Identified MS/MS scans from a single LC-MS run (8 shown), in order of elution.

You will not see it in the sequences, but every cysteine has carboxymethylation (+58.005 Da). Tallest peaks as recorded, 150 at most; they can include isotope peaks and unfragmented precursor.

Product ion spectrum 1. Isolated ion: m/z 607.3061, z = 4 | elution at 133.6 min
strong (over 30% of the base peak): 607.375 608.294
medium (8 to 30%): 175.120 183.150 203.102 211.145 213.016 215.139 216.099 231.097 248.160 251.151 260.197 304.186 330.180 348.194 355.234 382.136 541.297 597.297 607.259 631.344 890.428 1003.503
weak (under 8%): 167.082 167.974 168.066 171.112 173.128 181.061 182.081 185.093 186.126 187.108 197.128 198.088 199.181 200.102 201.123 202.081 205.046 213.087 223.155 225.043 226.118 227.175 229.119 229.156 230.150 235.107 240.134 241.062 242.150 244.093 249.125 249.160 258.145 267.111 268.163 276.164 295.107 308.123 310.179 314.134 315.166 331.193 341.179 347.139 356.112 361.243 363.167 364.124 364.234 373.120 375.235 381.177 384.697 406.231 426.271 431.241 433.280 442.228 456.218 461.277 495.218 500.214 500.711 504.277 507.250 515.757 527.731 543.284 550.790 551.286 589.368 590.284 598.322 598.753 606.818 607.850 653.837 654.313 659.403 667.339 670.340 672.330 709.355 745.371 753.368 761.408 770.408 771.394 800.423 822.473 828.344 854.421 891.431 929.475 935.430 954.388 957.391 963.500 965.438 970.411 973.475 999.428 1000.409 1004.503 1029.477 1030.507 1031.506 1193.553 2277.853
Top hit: ETTKVETTTEIYTEKEHSATK
ID confidence: firm
Elemental formula: C103H168N26O41; Mass error: +3.8 ppm; Intensity explained: 15%; Species: Callithrix jacchus; Neutral mass: 2425.195 Da
Fragment matches: 203.102 is a2, 213.087 is b2-H2O, 230.150 is y2-H2O, 231.097 is b2, 248.160 is y2, 314.134 is b3-H2O, 406.231 is y4, 442.228 is b4-H2O, 507.250 is y9-NH3++, 515.757 is y9++, 541.297 is b5-H2O, 543.284 is y5, 597.297 is y10++, 653.837 is y11++, 654.313 is y6-H2O, 670.340 is b6-H2O, 672.330 is y6, 709.355 is y12-H2O++, 771.394 is b7-H2O, 800.423 is y7, 929.475 is y8, 973.475 is b9-H2O, 1030.507 is y9, 1031.506 is y9 isotope

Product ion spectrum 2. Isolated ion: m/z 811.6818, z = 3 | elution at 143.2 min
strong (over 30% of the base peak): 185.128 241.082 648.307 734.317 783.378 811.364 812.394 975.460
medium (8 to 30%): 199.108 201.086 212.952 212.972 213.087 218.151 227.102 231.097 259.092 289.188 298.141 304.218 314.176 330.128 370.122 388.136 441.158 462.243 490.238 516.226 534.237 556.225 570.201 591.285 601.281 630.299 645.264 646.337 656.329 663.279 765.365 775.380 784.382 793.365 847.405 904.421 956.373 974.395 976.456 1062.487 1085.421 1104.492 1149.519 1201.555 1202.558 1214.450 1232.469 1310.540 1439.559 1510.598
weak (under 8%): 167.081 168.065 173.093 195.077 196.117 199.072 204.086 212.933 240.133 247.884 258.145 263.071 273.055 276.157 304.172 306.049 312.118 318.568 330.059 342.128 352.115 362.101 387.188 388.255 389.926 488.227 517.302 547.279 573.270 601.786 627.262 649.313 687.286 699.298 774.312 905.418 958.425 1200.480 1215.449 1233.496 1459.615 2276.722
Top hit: EEEAEEKEEEPEAEEEEVAAK
ID confidence: firm
Elemental formula: C99H153N23O48; Mass error: -0.1 ppm; Intensity explained: 35%; Species: Callithrix jacchus; Neutral mass: 2432.024 Da
Fragment matches: 218.151 is y2, 231.097 is a2, 241.082 is b2-H2O, 259.092 is b2, 289.188 is y3, 298.141 is int(PEA), 312.118 is int(EEA-H2O), 330.128 is int(EEA), 370.122 is b3-H2O, 387.188 is int(EEK), 388.136 is b3, 388.255 is y4, 441.158 is b4-H2O, 488.227 is y9++, 516.226 is int(EEKE), 517.302 is y5, 556.225 is int(PEAEE), 570.201 is b5-H2O, 601.281 is y11++, 601.786 is y11++ isotope, 646.337 is y6, 775.380 is y7, 904.421 is y8, 905.418 is y8 isotope, 956.373 is b8-H2O, 958.425 is y9-NH3, 974.395 is b8, 975.460 is y9, 976.456 is y9 isotope, 1085.421 is b9-H2O, 1104.492 is y10, 1201.555 is y11, 1202.558 is y11 isotope, 1214.450 is b10-H2O, 1215.449 is b10-H2O isotope, 1232.469 is b10, 1459.615 is y13

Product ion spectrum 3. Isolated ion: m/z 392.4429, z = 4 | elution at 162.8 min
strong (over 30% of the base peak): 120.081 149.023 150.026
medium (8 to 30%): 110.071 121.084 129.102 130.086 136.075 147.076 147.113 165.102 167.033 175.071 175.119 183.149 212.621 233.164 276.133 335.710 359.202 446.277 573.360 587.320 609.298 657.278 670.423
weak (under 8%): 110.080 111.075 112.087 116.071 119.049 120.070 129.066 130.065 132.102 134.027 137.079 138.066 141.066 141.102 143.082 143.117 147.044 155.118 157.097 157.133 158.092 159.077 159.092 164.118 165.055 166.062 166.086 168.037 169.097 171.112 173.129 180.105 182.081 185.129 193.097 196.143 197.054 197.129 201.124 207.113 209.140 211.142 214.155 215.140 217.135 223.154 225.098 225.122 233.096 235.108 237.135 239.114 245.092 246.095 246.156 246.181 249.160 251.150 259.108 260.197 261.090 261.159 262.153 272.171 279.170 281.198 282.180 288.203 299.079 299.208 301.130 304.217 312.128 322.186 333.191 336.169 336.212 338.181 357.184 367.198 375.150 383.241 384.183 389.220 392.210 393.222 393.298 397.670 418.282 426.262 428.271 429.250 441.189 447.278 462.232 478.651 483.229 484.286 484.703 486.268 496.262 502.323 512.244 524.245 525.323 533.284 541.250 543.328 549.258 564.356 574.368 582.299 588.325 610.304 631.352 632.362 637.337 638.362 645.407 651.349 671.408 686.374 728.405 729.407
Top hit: FQLPISSHCHPSR
ID confidence: firm
Elemental formula: C68H103N21O20S; Mass error: +1.0 ppm; Intensity explained: 25%; Neutral mass: 1565.742 Da
Fragment matches: 110.071 is imm. H, 111.075 is imm. H isotope, 112.087 is imm. R-NH3, 120.081 is imm. F, 121.084 is imm. F isotope, 158.092 is y1-NH3, 175.119 is y1, 180.105 is y3++, 259.108 is b2-NH3, 262.153 is y2, 276.133 is b2, 312.128 is int(SSH), 359.202 is y3, 389.220 is b3, 397.670 is y6++, 441.189 is y7++, 484.703 is y8++, 486.268 is b4, 496.262 is y4, 541.250 is y9++, 657.278 is y5
Probable co-eluting peptide: KGLFPFTHVK [z=3] - 147.113 is y1, 246.181 is y2, 299.208 is b3, 383.241 is y3, 446.277 is b4, 484.286 is y4, 543.328 is b5, 631.352 is y5, 728.405 is y6

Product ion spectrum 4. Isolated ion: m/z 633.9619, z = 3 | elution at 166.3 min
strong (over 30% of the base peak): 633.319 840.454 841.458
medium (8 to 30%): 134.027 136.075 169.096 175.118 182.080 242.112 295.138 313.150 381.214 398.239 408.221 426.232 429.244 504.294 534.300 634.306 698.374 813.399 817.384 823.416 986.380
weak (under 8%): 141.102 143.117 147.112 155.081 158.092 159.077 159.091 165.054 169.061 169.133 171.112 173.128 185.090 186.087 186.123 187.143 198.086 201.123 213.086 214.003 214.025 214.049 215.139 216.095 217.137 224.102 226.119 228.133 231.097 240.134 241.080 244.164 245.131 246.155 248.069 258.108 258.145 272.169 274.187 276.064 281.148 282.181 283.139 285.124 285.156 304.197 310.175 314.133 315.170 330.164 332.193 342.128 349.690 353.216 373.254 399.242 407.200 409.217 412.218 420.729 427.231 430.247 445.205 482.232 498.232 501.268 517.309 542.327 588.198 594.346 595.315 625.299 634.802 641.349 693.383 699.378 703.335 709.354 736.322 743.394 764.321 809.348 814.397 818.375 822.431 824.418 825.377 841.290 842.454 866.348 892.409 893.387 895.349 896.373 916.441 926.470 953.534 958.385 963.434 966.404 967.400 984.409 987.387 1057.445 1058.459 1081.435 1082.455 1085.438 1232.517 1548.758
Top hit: AVSHSLNNCVNCLPGQK
ID confidence: good
Elemental formula: C77H126N24O28S2; Mass error: +1.3 ppm; Intensity explained: 14%; Neutral mass: 1898.864 Da
Fragment matches: 143.117 is a2, 147.112 is y1, 171.112 is b2, 240.134 is b3-H2O, 258.145 is b3, 315.170 is y3-NH3, 332.193 is y3, 412.218 is y4-NH3, 429.244 is y4, 430.247 is y4 isotope, 482.232 is b5, 542.327 is y5, 595.315 is b6, 703.335 is y6, 709.354 is b7, 736.322 is b13++, 817.384 is y7, 823.416 is b8, 824.418 is b8 isotope, 916.441 is y8, 966.404 is b9-H2O, 967.400 is b9-NH3, 984.409 is b9

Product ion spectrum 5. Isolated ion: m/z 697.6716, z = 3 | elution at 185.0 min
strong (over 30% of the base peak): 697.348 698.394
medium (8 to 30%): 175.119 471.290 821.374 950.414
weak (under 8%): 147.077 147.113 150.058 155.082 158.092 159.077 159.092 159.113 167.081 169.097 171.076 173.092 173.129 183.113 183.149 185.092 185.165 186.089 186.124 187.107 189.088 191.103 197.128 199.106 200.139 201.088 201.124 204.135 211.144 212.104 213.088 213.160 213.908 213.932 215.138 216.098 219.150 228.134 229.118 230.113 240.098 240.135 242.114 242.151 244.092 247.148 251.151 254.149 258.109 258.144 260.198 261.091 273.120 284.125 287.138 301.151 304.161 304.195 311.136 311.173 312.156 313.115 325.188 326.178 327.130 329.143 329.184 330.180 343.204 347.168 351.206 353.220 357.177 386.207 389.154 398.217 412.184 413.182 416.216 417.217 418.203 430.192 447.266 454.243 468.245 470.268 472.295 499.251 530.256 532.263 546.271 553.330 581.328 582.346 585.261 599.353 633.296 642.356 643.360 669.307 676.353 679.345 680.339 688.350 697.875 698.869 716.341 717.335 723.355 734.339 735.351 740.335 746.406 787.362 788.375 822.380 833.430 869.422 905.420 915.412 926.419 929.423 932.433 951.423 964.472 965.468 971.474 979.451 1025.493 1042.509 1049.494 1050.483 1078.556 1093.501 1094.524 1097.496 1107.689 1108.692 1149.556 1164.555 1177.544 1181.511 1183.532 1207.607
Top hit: AEGVALSNATGAVESTSQAGDR
ID confidence: firm
Elemental formula: C83H139N27O36; Mass error: +2.6 ppm; Intensity explained: 20%; Species: Callithrix jacchus; Neutral mass: 2089.993 Da
Fragment matches: 158.092 is y1-NH3, 173.092 is a2, 175.119 is y1, 201.088 is b2, 228.134 is int(GVA), 230.113 is a3, 240.098 is b3-H2O, 244.092 is int(AGD), 258.109 is b3, 273.120 is y2-NH3, 301.151 is int(ATGA), 329.184 is a4, 347.168 is y3, 357.177 is b4, 418.203 is y4, 546.271 is y5, 633.296 is y6, 716.341 is y7-H2O, 734.339 is y7, 821.374 is y8, 822.380 is y8 isotope, 950.414 is y9, 951.423 is y9 isotope, 971.474 is b11, 1025.493 is b12-NH3, 1042.509 is b12, 1049.494 is y10, 1177.544 is y12

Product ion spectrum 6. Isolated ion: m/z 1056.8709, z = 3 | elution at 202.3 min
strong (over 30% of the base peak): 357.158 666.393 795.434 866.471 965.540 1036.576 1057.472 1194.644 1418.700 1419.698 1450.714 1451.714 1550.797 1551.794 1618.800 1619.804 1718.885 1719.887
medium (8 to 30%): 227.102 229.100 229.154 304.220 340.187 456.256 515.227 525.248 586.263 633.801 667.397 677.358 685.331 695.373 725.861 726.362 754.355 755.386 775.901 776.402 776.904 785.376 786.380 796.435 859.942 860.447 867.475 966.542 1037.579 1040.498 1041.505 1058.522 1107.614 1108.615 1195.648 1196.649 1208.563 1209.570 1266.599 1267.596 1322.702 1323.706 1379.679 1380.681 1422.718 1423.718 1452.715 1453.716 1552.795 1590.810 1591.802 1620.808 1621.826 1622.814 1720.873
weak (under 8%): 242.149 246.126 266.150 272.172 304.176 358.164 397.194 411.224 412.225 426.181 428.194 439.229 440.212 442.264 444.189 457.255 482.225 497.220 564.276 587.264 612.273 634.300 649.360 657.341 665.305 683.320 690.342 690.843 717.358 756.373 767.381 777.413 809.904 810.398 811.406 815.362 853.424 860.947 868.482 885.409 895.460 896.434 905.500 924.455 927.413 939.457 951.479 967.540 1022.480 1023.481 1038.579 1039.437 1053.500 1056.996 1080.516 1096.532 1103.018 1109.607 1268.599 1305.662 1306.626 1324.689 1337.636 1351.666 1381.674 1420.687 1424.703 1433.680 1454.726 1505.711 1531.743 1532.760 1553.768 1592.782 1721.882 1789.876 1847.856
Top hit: LGAEEERPGTPELAPAPMQSAAVAEPLPSPR
ID confidence: firm
Elemental formula: C137H222N38O46S; Mass error: -0.4 ppm; Intensity explained: 76%; Species: Callithrix jacchus; Neutral mass: 3167.591 Da
Fragment matches: 227.102 is int(PE), 229.100 is int(PM), 242.149 is b3, 266.150 is int(PAP), 272.172 is y2, 340.187 is int(PEL), 357.158 is int(PMQ), 358.164 is int(PMQ) isotope, 411.224 is int(PELA), 412.225 is int(PELA) isotope, 428.194 is int(APMQ), 439.229 is y4-NH3, 444.189 is int(PMQS), 456.256 is y4, 457.255 is y4 isotope, 482.225 is b5-H2O, 515.227 is int(PMQSA), 525.248 is int(PAPMQ), 586.263 is int(PMQSAA), 587.264 is int(PMQSAA) isotope, 633.801 is b12++, 634.300 is b12++ isotope, 649.360 is y6-NH3, 666.393 is y6, 667.397 is y6 isotope, 690.342 is b13++, 690.843 is b13++ isotope, 725.861 is b14++, 726.362 is b14++ isotope, 775.901 is y15++, 776.402 is y15++ isotope, 776.904 is y15++ 2nd isotope, 777.413 is y15++ 3rd isotope, 785.376 is b7, 786.380 is b7 isotope, 795.434 is y7, 796.435 is y7 isotope, 809.904 is b16++, 859.942 is y17++, 860.447 is y17++ isotope, 860.947 is y17++ 2nd isotope, 866.471 is y8, 867.475 is y8 isotope, 868.482 is y8 2nd isotope, 895.460 is y18++, 939.457 is b9, 965.540 is y9, 966.542 is y9 isotope, 967.540 is y9 2nd isotope, 1022.480 is b10-H2O, 1023.481 is b10-H2O isotope, 1036.576 is y10, 1037.579 is y10 isotope, 1038.579 is y10 2nd isotope, 1040.498 is b10, 1041.505 is b10 isotope, 1107.614 is y11, 1108.615 is y11 isotope, 1194.644 is y12, 1195.648 is y12 isotope, 1196.649 is y12 2nd isotope, 1266.599 is b12, 1267.596 is b12 isotope, 1268.599 is b12 2nd isotope, 1322.702 is y13, 1323.706 is y13 isotope, 1379.679 is b13, 1380.681 is b13 isotope, 1381.674 is b13 2nd isotope, 1422.718 is a14, 1423.718 is a14 isotope, 1433.680 is b14-NH3, 1450.714 is b14, 1451.714 is b14 isotope, 1452.715 is b14 2nd isotope, 1453.716 is b14 3rd isotope, 1550.797 is y15, 1551.794 is y15 isotope, 1552.795 is y15 2nd isotope, 1590.810 is a16, 1591.802 is a16 isotope, 1618.800 is b16, 1619.804 is b16 isotope, 1620.808 is b16 2nd isotope, 1718.885 is y17, 1719.887 is y17 isotope

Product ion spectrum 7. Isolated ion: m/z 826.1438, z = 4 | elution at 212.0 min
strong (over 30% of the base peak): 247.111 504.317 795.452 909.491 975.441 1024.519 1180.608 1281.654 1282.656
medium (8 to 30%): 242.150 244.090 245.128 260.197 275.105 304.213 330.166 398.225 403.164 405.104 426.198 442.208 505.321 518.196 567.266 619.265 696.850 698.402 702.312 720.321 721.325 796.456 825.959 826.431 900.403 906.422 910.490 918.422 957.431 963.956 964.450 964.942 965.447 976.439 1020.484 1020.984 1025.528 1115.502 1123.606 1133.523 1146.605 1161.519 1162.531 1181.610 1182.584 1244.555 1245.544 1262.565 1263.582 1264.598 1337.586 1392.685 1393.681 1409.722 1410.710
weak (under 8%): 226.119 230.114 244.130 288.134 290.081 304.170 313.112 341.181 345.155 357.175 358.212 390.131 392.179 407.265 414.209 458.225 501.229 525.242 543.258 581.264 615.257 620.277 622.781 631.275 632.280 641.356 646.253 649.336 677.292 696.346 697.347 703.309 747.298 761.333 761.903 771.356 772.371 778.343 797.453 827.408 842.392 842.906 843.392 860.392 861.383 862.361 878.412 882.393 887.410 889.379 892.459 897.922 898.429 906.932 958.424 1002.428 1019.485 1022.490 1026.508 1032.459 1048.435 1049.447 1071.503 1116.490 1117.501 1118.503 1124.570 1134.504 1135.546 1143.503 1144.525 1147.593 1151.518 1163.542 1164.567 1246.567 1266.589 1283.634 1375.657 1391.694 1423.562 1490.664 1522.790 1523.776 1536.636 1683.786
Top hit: LCDKTTPTGWTLDQCIQTGVDNPGHPFIK
ID confidence: firm
Elemental formula: C144H221N37O48S2; Mass error: +0.9 ppm; Intensity explained: 69%; Neutral mass: 3300.546 Da
Fragment matches: 230.114 is int(QT), 242.150 is int(IQ), 244.090 is int(DQ), 244.130 is int(DK), 245.128 is int(PF), 247.111 is a2, 260.197 is y2, 275.105 is b2, 288.134 is int(WT), 290.081 is int(QC), 330.166 is int(TLD), 345.155 is int(TGW), 357.175 is int(LDQ), 358.212 is int(PFI), 390.131 is b3, 398.225 is y7++, 403.164 is int(QCI), 405.104 is int(DQC), 407.265 is y3, 426.198 is int(VDNP), 442.208 is int(PTGW), 458.225 is int(TLDQ), 504.317 is y4, 505.321 is y4 isotope, 543.258 is int(PTGWT), 581.264 is b10++, 619.265 is b5, 622.781 is b11-H2O++, 696.346 is y13-H2O++, 696.850 is y13-NH3++, 697.347 is y13-NH3++ isotope, 698.402 is y6, 702.312 is b6-H2O, 703.309 is b6-H2O isotope, 720.321 is b6, 721.325 is b6 isotope, 761.903 is y14++, 795.452 is y7, 796.456 is y7 isotope, 797.453 is y7 2nd isotope, 892.459 is y8-NH3, 897.922 is y16-NH3++, 898.429 is y16-NH3++ isotope, 900.403 is b8-H2O, 909.491 is y8, 910.490 is y8 isotope, 918.422 is b8, 957.431 is b9-H2O, 963.956 is y17++, 964.450 is y17++ isotope, 975.441 is b9, 976.439 is b9 isotope, 1002.428 is b17-NH3++, 1020.484 is y18++, 1020.984 is y18++ isotope, 1024.519 is y9, 1025.528 is y9 isotope, 1123.606 is y10, 1133.523 is a10, 1143.503 is b10-H2O, 1161.519 is b10, 1162.531 is b10 isotope, 1163.542 is b10 2nd isotope, 1180.608 is y11, 1181.610 is y11 isotope, 1244.555 is b11-H2O, 1262.565 is b11, 1281.654 is y12, 1282.656 is y12 isotope, 1375.657 is b12, 1391.694 is y13-H2O, 1392.685 is y25++, 1409.722 is y13, 1490.664 is b13, 1522.790 is y14, 1683.786 is y15

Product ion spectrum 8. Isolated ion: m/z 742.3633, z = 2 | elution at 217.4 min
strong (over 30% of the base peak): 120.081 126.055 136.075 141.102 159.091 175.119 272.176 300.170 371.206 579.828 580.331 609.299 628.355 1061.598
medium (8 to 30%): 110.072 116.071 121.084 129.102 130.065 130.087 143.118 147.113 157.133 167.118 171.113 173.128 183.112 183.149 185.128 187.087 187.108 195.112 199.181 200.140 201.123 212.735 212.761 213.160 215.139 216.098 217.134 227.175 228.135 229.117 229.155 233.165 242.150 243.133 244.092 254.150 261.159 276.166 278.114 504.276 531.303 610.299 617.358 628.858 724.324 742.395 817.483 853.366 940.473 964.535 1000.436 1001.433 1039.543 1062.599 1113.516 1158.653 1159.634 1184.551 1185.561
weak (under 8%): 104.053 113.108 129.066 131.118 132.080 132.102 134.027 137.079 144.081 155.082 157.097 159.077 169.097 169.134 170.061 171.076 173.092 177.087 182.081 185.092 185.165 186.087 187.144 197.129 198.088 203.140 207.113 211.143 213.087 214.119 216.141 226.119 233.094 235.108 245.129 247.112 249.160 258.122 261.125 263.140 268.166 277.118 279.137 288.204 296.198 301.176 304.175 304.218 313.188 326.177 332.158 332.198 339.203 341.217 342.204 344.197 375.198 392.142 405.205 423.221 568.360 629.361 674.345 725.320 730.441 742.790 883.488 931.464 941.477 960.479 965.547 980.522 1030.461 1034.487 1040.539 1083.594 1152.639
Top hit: IWALFEDPYSSR
ID confidence: firm
Elemental formula: C70H98N16O20; Mass error: -1.5 ppm; Intensity explained: 28%; Neutral mass: 1482.712 Da
Fragment matches: 120.081 is imm. F, 121.084 is imm. F isotope, 136.075 is imm. Y, 137.079 is imm. Y isotope, 159.091 is imm. W, 175.119 is y1, 272.176 is a2, 300.170 is b2, 301.176 is b2 isotope, 332.158 is y3-NH3, 332.198 is int(ALF), 371.206 is b3, 392.142 is int(FED), 609.299 is y5, 610.299 is y5 isotope, 724.324 is y6, 853.366 is y7, 1000.436 is y8, 1001.433 is y8 isotope, 1113.516 is y9, 1184.551 is y10, 1185.561 is y10 isotope
Probable co-eluting peptide: LDPPPFSLIVETR [z=2] - 229.117 is b2, 276.166 is y2, 423.221 is b4, 504.276 is y4, 617.358 is y5, 730.441 is y6, 1061.598 is y9, 1158.653 is y10

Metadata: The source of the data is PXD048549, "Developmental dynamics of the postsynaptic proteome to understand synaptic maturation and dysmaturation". Species in the dataset: Callithrix jacchus and Mus musculus. Recorded for this sample: health: normal; time: adult; extract: postsynaptic density fraction. Protein digestion was performed with trypsin. Setup: Q Exactive HF-X, HCD.